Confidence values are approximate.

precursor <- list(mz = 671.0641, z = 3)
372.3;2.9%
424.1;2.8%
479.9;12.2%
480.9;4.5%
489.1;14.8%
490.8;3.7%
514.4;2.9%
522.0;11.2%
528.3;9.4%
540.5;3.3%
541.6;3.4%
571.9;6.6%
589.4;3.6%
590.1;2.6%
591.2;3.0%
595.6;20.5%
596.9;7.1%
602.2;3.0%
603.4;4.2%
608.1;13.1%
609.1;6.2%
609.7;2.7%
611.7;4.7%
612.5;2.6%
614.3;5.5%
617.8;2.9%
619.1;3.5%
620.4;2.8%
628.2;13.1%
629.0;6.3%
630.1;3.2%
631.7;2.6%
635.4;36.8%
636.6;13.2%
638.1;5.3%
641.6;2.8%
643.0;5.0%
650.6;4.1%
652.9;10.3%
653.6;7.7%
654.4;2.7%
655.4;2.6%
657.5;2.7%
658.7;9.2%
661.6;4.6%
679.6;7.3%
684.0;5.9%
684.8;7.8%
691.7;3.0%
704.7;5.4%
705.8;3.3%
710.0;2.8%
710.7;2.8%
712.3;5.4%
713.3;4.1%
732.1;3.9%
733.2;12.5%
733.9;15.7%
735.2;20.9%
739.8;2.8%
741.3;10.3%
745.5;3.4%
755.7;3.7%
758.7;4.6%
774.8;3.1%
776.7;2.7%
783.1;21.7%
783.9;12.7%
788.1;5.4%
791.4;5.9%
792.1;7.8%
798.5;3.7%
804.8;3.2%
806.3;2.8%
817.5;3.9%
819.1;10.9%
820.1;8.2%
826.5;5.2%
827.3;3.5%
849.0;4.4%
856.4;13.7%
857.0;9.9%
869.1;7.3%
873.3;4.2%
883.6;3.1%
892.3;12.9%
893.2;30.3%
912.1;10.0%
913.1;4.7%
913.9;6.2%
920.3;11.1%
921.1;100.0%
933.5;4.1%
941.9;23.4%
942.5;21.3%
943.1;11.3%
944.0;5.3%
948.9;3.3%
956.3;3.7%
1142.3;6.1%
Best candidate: AVEELTLISGQ(+0.98)KPVITLAK
Probability: 80%
Next best: none
What each peak is: 921.1 [y17++] | 635.4 [b12++] | 783.1 [y15-H2O++] | 733.9 [b14++] | 856.4 [y16++] | 628.2 [y12++] | 741.3 [y7+] | 912.1 [y17-H2O++] | 528.3 [y10++ or y5-NH3+]

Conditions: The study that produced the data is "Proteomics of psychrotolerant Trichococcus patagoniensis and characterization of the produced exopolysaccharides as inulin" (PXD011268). Sample from Trichococcus patagoniensis. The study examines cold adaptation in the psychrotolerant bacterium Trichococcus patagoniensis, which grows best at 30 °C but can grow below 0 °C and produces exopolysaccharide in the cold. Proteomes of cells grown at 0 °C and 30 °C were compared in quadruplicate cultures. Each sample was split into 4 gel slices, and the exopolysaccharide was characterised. Conditions of this sample: strain: DSM 18806T; material: cells; treatment: growth at 0 °C; extract: French press lysate, in-gel tryptic digest; fraction: gel slice d. Cleaved with trypsin. Peptides were fragmented with CID and the spectra were recorded on LTQ Orbitrap. MS2 resolution: low (0.5 m/z tolerance).